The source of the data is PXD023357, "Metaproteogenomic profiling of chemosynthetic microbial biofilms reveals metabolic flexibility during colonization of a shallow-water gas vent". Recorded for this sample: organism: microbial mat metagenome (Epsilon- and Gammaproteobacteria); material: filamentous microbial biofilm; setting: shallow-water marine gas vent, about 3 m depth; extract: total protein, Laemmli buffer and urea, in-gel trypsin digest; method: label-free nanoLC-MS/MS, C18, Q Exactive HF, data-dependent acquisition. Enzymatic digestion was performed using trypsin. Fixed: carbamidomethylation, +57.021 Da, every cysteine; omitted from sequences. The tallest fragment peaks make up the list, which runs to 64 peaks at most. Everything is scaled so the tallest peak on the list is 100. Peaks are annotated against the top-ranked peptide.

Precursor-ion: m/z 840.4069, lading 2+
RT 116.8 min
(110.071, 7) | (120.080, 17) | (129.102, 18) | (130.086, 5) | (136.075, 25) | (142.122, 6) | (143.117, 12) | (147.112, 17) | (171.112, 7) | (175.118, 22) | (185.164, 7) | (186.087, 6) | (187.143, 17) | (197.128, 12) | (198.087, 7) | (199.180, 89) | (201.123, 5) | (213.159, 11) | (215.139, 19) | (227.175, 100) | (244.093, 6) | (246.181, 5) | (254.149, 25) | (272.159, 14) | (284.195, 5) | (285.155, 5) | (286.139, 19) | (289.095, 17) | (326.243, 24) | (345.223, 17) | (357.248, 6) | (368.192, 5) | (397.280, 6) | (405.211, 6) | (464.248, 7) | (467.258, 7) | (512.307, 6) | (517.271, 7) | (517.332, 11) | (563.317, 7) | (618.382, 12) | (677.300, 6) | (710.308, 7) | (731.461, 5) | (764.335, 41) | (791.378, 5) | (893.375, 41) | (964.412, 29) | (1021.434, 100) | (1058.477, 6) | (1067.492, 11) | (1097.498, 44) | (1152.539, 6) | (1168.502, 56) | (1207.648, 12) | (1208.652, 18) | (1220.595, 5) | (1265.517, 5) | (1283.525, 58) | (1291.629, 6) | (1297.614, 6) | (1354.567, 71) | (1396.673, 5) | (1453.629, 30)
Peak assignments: y1 175.118; y3 345.223; y5 517.271; y6 677.300; y7 764.335; y8 893.375; y9 964.412; y10 1021.434; y11 1168.502; y12 1283.525; y13 1354.567; y14 1453.629; b2 227.175; b3 326.243; b4 397.280; b5 512.307; y12-H2O 1265.517; a2 199.180; internal-VA-CO 143.117; internal-VA 171.112; internal-IV-CO 185.164; internal-IV 213.159; internal-GDA 244.093; internal-IVA 284.195; internal-VAD 286.139; imm. F 120.080
Sequences that fit:
- LIVADFGAESCGDAVR, probability 99%
Formula: C71H114N20O25S
Calculated mass: 1678.7985 Da
Precursor error: +0.5 ppm
Explained intensity: 66%
Cleavages seen: 12 of 15
Order not fixed by the main ion series: G12-D13, A14-V15